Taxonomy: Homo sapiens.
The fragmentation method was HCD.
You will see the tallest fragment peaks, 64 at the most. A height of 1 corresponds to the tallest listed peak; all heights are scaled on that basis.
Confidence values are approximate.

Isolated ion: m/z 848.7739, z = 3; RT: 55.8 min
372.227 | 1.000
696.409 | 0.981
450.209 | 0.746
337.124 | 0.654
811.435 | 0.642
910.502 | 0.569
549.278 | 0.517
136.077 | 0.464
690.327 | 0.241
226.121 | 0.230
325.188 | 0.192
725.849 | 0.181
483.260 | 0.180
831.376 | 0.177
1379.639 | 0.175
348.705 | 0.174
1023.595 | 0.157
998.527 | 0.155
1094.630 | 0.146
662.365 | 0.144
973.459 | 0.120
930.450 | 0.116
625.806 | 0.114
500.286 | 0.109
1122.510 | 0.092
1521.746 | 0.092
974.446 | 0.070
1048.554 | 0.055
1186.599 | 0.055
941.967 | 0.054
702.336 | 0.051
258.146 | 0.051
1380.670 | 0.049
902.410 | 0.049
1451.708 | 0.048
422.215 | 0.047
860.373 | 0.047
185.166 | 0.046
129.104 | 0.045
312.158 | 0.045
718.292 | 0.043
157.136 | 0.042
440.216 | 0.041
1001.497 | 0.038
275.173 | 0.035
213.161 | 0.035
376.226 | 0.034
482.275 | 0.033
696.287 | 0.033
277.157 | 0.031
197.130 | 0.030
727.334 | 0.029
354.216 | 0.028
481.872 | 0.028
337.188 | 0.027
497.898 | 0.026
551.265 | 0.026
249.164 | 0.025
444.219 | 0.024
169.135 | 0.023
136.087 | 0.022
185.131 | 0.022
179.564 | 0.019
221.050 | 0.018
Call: (ac)-MYLVIDDETKEAAIVDPVQPQK (0.99)
Modifications: acetylation on the N-terminus; Chemical formula: C113H182N26O38S; Mass error: +6.7 ppm; Bond coverage: 15 of 21; Protein: Hydroxyacylglutathione hydrolase, mitochondrial (HAGH, Q16775); Location: 62-83; Organism: Homo sapiens; Order taken from the database: M1-Y2, D6-T9, P17-V18, Q21-K22
Ion assignments:
m/z 275.173: y2 +QK
m/z 372.227: y3 +P
m/z 500.286: y4 +Q
m/z 696.409: y6 +PV
m/z 348.705: y6^2
m/z 811.435: y7 +D
m/z 910.502: y8 +V
m/z 1023.595: y9 +I
m/z 1094.630: y10 +A
m/z 998.527: y18^2
m/z 337.124: b2 +(ac)-MY
m/z 450.209: b3 +L
m/z 549.278: b4 +V
m/z 662.365: b5 +I
m/z 1122.510: b9
m/z 625.806: b10^2 +K
m/z 1379.639: b11 +E
m/z 690.327: b11^2
m/z 725.849: b12^2 +A
m/z 129.104: y1-H2O
m/z 258.146: y2-NH3
m/z 354.216: y3-H2O
m/z 482.275: y4-H2O
m/z 483.260: y4-NH3
m/z 422.215: a3
m/z 157.136: int AI-CO
m/z 169.135: int PV-CO
m/z 185.131: int AI
m/z 185.166: int LV-CO
m/z 197.130: int PV
m/z 213.161: int LV
m/z 226.121: int QP
m/z 249.164: int YL-CO
m/z 277.157: int YL
m/z 312.158: int VDP
m/z 325.188: int PVQ
m/z 376.226: int YLV
m/z 440.216: int DPVQ
m/z 136.077: imm. Y